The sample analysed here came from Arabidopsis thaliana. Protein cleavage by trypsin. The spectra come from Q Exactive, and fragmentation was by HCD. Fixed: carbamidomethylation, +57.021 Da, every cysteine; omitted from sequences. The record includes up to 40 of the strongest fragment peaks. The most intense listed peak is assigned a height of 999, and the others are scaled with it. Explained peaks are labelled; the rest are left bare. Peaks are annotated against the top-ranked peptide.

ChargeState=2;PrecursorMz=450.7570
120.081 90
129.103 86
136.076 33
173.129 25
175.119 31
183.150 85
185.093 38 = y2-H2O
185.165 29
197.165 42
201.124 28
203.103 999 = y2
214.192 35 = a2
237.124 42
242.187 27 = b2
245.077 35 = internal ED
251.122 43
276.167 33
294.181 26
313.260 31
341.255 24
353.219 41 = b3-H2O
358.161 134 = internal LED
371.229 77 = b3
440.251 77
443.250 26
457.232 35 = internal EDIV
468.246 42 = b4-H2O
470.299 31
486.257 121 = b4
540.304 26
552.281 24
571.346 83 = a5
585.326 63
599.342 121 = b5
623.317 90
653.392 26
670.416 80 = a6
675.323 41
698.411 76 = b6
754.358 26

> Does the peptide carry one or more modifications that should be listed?
No, none.

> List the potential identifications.
KLEDIVPS
Probability correct: 98%

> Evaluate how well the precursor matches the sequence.
theoretical_mz=450.7555; error=+3.4 ppm.

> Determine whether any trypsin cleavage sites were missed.
1: after K1.

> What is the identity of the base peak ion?
Peak at m/z 203.103, assigned y2: the last 2 residues (PS), charge 1+.